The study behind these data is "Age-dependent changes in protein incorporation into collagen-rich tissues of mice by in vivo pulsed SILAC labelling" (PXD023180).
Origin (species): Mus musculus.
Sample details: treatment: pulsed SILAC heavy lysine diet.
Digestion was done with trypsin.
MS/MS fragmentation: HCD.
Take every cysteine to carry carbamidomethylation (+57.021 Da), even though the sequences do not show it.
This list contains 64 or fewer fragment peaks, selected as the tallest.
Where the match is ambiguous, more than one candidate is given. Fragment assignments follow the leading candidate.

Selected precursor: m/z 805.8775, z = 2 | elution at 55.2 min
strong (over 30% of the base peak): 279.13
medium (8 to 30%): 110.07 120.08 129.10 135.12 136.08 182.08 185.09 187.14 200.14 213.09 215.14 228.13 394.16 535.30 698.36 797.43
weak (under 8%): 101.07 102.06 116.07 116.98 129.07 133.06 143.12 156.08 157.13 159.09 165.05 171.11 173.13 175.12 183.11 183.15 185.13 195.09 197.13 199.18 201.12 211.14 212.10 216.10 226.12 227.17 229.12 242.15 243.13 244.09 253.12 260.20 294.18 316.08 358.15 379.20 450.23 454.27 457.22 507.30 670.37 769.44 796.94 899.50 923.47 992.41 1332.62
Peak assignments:
- immonium E, 102.06
- immonium H, 110.07
- immonium F, 120.08
- immonium Y, 136.08
- internal-LG-CO, 143.12
- internal-LG, 171.11
- y1, 182.08
- internal-DP-CO, 185.09
- internal-GH, 195.09
- internal-IL-CO, 199.18
- a2, 200.14
- internal-DP, 213.09
- internal-IL, 227.17
- b2, 228.13
- y2, 279.13
- internal-GHY, 358.15
- y3, 394.16
- internal-GHYV, 457.22
- a5, 507.30
- b5, 535.30
- a6, 670.37
- b6, 698.36
- a7, 769.44
- b7, 797.43
- b9-H2O, 923.47
- b12, 1332.62
Shortlist:
  NILGHYVGSFEDPY 0.99
PTMs: none | Calculated monoisotopic mass: 1609.7413 Da | Matched intensity: 63% | From protein: Nebulin (Neb, A0A571BF58) | Location: 424-437 | Observed mass: 1609.740 Da | Termini: one end was not made by the enzyme